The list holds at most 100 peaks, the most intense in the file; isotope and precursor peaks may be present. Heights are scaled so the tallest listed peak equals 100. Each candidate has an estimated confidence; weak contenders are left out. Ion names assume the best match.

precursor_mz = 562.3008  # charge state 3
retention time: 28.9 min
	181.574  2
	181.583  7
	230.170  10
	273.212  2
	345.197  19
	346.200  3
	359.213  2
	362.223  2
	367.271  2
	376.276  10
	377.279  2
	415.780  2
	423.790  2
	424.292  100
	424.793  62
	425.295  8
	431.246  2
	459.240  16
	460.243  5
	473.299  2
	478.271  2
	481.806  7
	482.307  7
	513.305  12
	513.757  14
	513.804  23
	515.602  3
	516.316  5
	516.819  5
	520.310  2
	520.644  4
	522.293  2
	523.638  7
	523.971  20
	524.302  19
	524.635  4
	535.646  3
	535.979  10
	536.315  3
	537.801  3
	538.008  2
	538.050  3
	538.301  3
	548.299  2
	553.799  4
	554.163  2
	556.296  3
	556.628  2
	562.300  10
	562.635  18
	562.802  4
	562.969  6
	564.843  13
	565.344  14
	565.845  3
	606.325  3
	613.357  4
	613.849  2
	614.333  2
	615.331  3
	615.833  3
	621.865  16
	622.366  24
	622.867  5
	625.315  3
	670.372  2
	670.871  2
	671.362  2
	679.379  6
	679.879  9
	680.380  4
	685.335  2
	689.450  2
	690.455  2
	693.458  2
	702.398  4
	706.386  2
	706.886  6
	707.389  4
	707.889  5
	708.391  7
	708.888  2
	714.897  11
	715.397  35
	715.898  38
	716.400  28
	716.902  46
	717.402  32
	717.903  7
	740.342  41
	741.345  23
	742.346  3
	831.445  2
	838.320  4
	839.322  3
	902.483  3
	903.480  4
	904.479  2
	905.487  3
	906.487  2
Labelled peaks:
ion	m/z
whole tag	230.170
b1	345.197
b1+i	346.200
y2^2	367.271
y1	376.276
y1+i	377.279
y3-17^2	415.780
y3^2	424.292
y3^2+i	424.793
y3^2+2i	425.295
a2	431.246
b2	459.240
b2+i	460.243
y4^2	481.806
y4^2+i	482.307
y5-98^2	516.316
y5-98^2+i	516.819
b3	556.296
precursor^3	562.300
precursor^3+i	562.635
precursor^3+2i	562.969
y6-98^2	564.843
y6-98^2+i	565.344
y6-98^2+2i	565.845
b7-98^2	606.325
y7-98^2	621.865
y7-98^2+i	622.366
y7-98^2+2i	622.867
b4-98	625.315
b5-98	740.342
b5-98+i	741.345
b5-98+2i	742.346
b5	838.320
b5+i	839.322
Candidate sequences:
- (+229.16)-DNPS(+79.97)DNK(+229.16)K(+229.16) [firm, 99%]
Formula: C60[13C]12H121N15[15N]3O25P
Theoretical neutral mass: 1683.8802 Da
Matched intensity: 50%
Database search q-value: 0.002
Protein: GTPase-activating protein, putative (PF3D7_1405100, Q8IM43)
Protein's organism: Plasmodium falciparum

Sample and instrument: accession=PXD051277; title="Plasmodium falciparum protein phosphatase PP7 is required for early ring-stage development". organism=Plasmodium falciparum 3D7. Sample details: strain: 3D7 DiCre PP7-HA:loxP; material: schizonts (saponin-lysed parasite pellet); medium: RPMI 1640 with Albumax II in human erythrocytes; extract: SMOAC phosphopeptide enrichment, basic reversed-phase fractionation; tmt channels: vehicle (DMSO) vs rapamycin-induced PP7 disruption, 5 each; fraction: fraction 4. The protein sample was treated with trypsin for digestion. Instrument: Orbitrap Eclipse; fragmentation: CID.